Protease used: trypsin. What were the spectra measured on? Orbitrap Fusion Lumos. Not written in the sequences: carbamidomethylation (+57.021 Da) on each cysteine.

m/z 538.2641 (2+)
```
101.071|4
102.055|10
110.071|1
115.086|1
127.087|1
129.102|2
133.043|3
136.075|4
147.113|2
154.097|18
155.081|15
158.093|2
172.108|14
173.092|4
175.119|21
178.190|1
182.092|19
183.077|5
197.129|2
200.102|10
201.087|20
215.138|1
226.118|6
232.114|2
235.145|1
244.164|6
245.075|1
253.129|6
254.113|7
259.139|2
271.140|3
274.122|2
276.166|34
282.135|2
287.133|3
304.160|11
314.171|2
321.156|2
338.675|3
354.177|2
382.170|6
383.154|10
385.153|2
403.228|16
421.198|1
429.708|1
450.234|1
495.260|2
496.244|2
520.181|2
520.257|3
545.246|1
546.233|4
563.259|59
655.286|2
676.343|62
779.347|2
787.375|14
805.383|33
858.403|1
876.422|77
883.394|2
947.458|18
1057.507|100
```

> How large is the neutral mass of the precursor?
The value is 1074.514 Da, the product of (m/z − 1.00728) and 2.

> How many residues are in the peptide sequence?
It contains 9 residues.

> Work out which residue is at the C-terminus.
R = arginine.

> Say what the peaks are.
y1 +R 175.12; y2 +E 304.16; y3 +V 403.23; y4 +C 563.26; y4++ 282.14; y5 +L 676.34; y5++ 338.68; y6 +E 805.38; y7 +A 876.42; y8 +A 947.46; b2 +QA 200.10; b3 +A 271.14; y1-NH3 158.09; y2-NH3 287.13; y4-H2O 545.25; y4-NH3 546.23; y6-H2O 787.38; y7-H2O 858.40; y7-H2O++ 429.71; b2-H2O 182.09; b2-NH3 183.08; b3-H2O 253.13; b3-NH3 254.11; b4-H2O 382.17; b4-NH3 383.15; b5-H2O 495.26; b5-NH3 496.24; b6-H2O 655.29; b8-H2O 883.39; a1 101.07; a2 172.11; int(AE-CO) 173.09; int(AE) 201.09; int(LC) 274.12; int(AEL) 314.17; imm(E) 102.06; imm(C(cam)) 133.04

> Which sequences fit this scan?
{"QAAELCVER": "near certain"}

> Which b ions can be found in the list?
b2 and b3.